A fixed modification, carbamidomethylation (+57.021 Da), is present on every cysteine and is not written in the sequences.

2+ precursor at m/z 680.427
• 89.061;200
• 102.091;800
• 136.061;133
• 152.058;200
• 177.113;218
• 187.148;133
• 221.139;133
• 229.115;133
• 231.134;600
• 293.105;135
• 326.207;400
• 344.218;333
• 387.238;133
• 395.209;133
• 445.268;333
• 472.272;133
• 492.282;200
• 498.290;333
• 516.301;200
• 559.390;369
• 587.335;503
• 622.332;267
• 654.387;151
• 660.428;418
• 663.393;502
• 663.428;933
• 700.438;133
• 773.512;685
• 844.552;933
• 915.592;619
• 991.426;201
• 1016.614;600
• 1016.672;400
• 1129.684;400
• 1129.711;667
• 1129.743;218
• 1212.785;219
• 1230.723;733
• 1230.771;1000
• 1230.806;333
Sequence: [+28.0313]-TTLTAAITTVLAK[+28.0313], fairly confident
Elemental formula: C62H114N14O19 | Theoretical neutral mass: 1358.8385 Da | Share of listed intensity explained: 54% | Bond coverage: 8 of 12 | Source protein: Elongation factor Tu (tufA, P0A6N3) | Protein positions: 26-38 | Taxon: Escherichia coli | Observed mass: 1358.839 Da
Matched peaks: a1 = 102.091; b2 = 231.134; b3-H2O = 326.207; b3 = 344.218; b4 = 445.268; b5-H2O = 498.290; b5 = 516.301; y5 = 559.390; b6 = 587.335; y6 = 660.428; y7 = 773.512; y8 = 844.552; y9 = 915.592; y11 = 1129.711; y12 = 1230.771

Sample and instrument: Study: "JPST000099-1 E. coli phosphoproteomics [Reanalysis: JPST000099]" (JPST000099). Origin (species): Escherichia coli. Sample details: extract: phosphopeptide enrichment. Protein digestion was performed with trypsin. The instrument in this experiment was TripleTOF 5600.